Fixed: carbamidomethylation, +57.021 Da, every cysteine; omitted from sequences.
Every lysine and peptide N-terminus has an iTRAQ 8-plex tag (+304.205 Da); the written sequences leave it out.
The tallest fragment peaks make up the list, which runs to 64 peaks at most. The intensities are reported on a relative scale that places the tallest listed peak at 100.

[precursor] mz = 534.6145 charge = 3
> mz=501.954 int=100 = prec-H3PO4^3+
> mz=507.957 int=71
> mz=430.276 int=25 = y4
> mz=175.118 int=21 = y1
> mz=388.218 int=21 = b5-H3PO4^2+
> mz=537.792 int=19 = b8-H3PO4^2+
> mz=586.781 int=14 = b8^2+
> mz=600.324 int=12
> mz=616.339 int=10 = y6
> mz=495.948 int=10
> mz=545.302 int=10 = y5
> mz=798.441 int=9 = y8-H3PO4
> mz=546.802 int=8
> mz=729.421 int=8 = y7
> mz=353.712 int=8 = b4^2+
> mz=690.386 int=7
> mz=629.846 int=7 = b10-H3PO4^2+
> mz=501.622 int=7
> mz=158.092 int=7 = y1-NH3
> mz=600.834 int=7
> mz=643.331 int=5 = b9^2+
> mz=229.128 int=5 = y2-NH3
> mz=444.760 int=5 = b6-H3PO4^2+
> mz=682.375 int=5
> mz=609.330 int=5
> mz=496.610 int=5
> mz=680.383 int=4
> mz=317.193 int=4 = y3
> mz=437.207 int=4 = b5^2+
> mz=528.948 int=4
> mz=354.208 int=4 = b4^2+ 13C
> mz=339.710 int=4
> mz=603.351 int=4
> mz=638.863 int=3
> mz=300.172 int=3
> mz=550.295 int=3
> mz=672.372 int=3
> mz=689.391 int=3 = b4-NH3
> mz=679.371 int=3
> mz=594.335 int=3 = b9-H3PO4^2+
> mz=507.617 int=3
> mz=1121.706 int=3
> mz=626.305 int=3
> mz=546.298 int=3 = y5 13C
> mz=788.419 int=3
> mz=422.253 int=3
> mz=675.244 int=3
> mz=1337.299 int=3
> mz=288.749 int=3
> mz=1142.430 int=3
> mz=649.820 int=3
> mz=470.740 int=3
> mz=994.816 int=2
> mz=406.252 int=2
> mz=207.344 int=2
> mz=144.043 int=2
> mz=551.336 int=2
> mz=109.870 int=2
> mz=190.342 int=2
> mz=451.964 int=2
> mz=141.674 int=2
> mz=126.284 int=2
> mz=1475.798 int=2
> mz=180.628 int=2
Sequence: TSGRS[Phospho]LADLAAR
Confidence: 99%
Mods: phosphorylation on S5; Molecular formula: C56[13C]7H113N21[15N]O24P; Theoretical neutral mass: 1600.8241 Da; Precursor mass error: -1.5 ppm; Matched intensity: 57%; Residues the ladder does not order: T1-R4

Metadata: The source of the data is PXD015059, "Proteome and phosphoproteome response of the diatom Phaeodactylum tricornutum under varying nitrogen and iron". Sample: Phaeodactylum tricornutum. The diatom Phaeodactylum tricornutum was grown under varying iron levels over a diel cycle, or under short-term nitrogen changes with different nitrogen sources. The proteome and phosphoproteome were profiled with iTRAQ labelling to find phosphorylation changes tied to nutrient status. Experimental condition: material: cells; fraction: fraction 2. Spectra from LTQ Orbitrap Velos.